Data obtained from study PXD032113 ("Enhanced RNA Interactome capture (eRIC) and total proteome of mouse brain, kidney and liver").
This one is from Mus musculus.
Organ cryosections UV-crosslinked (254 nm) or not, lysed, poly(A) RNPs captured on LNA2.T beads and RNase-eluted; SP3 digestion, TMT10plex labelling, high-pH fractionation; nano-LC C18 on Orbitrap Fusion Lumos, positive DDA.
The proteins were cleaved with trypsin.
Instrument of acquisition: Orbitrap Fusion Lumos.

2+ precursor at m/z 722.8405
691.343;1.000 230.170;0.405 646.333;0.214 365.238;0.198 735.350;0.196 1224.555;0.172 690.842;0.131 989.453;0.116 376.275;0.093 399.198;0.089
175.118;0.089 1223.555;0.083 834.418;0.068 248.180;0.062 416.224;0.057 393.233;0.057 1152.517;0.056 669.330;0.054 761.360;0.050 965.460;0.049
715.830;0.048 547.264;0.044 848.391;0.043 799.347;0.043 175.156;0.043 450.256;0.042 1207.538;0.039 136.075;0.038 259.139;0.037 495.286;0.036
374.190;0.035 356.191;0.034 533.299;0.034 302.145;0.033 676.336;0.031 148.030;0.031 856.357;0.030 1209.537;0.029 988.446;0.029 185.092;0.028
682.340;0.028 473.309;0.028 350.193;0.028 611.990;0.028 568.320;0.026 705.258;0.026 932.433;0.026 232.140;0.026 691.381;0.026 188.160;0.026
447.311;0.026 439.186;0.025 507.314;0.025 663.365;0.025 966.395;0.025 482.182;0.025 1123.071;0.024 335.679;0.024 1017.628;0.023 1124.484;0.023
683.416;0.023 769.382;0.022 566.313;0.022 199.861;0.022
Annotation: Y immonium = 136.075 | y1 = 175.118 | whole tag = 230.170 | y2 = 232.140 | y3-NH3 = 302.145 | a1 = 365.238 | b1 = 393.233 | y4-NH3 = 399.198 | y4 = 416.224 | b2 = 450.256 | y5 = 547.264 | y6 = 646.333 | prec-CH4SO(2+) = 690.842 | b5-CH4SO = 735.350 | y7 = 761.360 | b5 = 799.347 | b6-CH4SO = 834.418 | y8 = 848.391 | b7-CH4SO = 965.460 | y10-CH4SO = 988.446
Best hit: [TMT6plex]-YGM[Oxidation]SDVMPSGR (prob. 99%)
Mods: a TMT 6/10/11-plex tag on the N-terminus and oxidation on M3 | Intensity explained: 42% | Bonds covered: 9 of 10 | Protein: Pumilio homolog 1 (Pum1, Q80U78) | Order not shown by the fragments: P8-S9